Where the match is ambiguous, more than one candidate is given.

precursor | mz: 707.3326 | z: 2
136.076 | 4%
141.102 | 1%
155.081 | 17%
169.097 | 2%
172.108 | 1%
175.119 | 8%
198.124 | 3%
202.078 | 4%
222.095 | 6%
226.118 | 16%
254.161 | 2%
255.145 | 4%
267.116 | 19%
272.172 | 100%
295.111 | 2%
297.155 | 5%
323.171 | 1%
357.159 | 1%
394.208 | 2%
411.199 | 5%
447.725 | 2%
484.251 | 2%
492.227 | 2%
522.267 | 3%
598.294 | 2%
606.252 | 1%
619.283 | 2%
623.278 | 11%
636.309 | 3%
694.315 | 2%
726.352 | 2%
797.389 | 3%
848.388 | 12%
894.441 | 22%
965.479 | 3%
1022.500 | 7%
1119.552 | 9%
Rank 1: MYPGAPAQNPDPR
ID confidence: 0.99
Other candidates: n/a
PTMs: none | Calculated mass: 1412.6507 Da | Precursor mass error: -0.0 ppm | Bonds covered: 10 of 12 | Stretches of unproven order: M1-Y2, P10-D11
Labelled peaks: {"immonium Y": 136.076, "int(AP-CO)": 141.102, "int(PG)": 155.081, "int(AP)": 169.097, "y1+": 175.119, "int(PGA)": 226.118, "y2-H2O+": 254.161, "y2-NH3+": 255.145, "a2+": 267.116, "y2+": 272.172, "b2+": 295.111, "int(PAQ)": 297.155, "int(PGAP)": 323.171, "int(PGAPA)": 394.208, "int(PAQN)": 411.199, "y8++": 447.725, "y4+": 484.251, "int(PGAPAQ)": 522.267, "y5+": 598.294, "int(PAQNPD)": 623.278, "y6+": 726.352, "y7+": 797.389, "y8+": 894.441, "y9+": 965.479, "y10+": 1022.500, "y11+": 1119.552}

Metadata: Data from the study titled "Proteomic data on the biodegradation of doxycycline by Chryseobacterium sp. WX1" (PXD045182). Sample origin: Chryseobacterium sp. P567. Recorded for this sample: strain: WX1; material: cells; time: 24 h; medium: doxycycline degradation medium. Peptides were produced with trypsin as the protease. Instrument: Orbitrap Exploris 480 (fragmentation by HCD).